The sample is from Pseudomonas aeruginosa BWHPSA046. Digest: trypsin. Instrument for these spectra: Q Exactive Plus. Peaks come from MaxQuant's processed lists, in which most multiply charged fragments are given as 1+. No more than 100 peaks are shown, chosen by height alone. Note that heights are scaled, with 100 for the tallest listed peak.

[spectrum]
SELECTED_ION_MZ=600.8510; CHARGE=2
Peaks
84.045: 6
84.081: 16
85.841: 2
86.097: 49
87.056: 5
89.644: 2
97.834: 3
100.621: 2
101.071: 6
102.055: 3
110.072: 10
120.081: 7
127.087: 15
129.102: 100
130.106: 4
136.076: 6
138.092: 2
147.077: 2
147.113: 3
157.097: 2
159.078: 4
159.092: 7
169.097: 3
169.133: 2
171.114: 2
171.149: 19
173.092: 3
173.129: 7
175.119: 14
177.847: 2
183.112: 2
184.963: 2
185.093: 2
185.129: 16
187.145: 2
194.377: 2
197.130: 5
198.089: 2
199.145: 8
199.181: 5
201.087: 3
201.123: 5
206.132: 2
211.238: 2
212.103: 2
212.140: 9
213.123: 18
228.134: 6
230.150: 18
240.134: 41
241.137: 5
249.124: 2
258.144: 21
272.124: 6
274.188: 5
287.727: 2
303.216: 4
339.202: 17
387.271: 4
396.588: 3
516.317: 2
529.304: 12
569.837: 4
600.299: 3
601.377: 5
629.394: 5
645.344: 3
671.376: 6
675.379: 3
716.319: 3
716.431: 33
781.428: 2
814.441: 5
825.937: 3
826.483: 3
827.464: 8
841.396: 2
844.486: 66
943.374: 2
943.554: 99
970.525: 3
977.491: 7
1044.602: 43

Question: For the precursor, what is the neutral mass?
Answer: The expression (m/z − 1.00728) × 2 evaluates to 1199.687 Da.

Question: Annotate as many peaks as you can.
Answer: 84.045 (immonium E-H2O), 86.097 (immonium L/I), 101.071 (immonium Q), 102.055 (immonium E), 129.102 (a1), 130.106 (a1 isotope), 157.097 (b1), 173.129 (int(TV-CO)), 175.119 (y1), 183.112 (int(TV-H2O)), 201.123 (int(TV)), 228.134 (int(VQ)), 230.150 (a2), 240.134 (b2-H2O), 241.137 (b2-H2O isotope), 258.144 (b2), 274.188 (y2), 339.202 (b3-H2O), 387.271 (y3), 516.317 (y4), 629.394 (y5), 716.431 (y6), 826.483 (y7-H2O), 827.464 (y7-NH3), 844.486 (y7), 943.554 (y8), 1044.602 (y9)

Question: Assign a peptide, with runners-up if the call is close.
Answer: (cam)-VTVQSLEIVR, high, 85%

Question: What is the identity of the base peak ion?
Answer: m/z 129.102 is a1: the first residue (V), charge 1+, minus CO.

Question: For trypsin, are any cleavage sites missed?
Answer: Missed cleavages: none.

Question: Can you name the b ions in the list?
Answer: b1 and b2.

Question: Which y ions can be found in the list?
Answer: y1, y2, y3, y4, y5, y6, y7, y8 and y9.